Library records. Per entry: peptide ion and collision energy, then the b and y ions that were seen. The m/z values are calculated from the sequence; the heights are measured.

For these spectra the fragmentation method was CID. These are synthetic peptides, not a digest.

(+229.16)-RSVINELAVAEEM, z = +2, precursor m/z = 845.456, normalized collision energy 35
m_z 279.10, relInt 1, id y2
m_z 386.27, relInt 2, id b1
m_z 464.77, relInt 28, id b6++
m_z 473.30, relInt 1, id b2
m_z 479.18, relInt 2, id y4
m_z 521.32, relInt 26, id b7++
m_z 556.83, relInt 100, id b8++
m_z 572.37, relInt 4, id b3
m_z 578.25, relInt 2, id y5
m_z 606.37, relInt 53, id b9++
m_z 641.89, relInt 59, id b10++
m_z 649.29, relInt 1, id y6
m_z 685.46, relInt 7, id b4
m_z 706.41, relInt 94, id b11++
m_z 762.37, relInt 31, id y7
m_z 770.93, relInt 70, id b12++
m_z 799.50, relInt 8, id b5
m_z 928.54, relInt 19, id b6
m_z 1041.63, relInt 15, id b7
m_z 1112.66, relInt 34, id b8
m_z 1211.73, relInt 30, id b9
m_z 1282.77, relInt 15, id b10
m_z 1411.81, relInt 8, id b11
m_z 1540.85, relInt 1, id b12

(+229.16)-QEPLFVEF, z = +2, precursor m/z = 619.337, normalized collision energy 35
m_z 295.13, relInt 30, id y2
m_z 358.23, relInt 1, id b1
m_z 394.20, relInt 16, id y3
m_z 487.27, relInt 17, id b2
m_z 541.27, relInt 12, id y4
m_z 584.32, relInt 4, id b3
m_z 697.41, relInt 23, id b4
m_z 751.40, relInt 10, id y6
m_z 844.48, relInt 68, id b5
m_z 943.55, relInt 100, id b6
m_z 1072.59, relInt 12, id b7

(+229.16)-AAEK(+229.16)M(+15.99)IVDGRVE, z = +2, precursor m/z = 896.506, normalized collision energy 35
m_z 301.21, relInt 2, id b1
m_z 372.24, relInt 2, id b2
m_z 460.25, relInt 100, id y4
m_z 501.29, relInt 6, id b3
m_z 575.28, relInt 5, id y5
m_z 646.37, relInt 8, id y9++
m_z 666.88, relInt 3, id b8++
m_z 674.35, relInt 3, id y6
m_z 710.89, relInt 1, id y10++
m_z 746.41, relInt 4, id y11++
m_z 773.44, relInt 10, id b10++
m_z 787.43, relInt 8, id y7
m_z 822.98, relInt 17, id b11++
m_z 858.54, relInt 5, id b4
m_z 934.47, relInt 1, id y8
m_z 1005.58, relInt 1, id b5
m_z 1118.66, relInt 2, id b6
m_z 1217.73, relInt 3, id b7
m_z 1291.72, relInt 3, id y9
m_z 1332.76, relInt 43, id b8
m_z 1491.80, relInt 1, id y11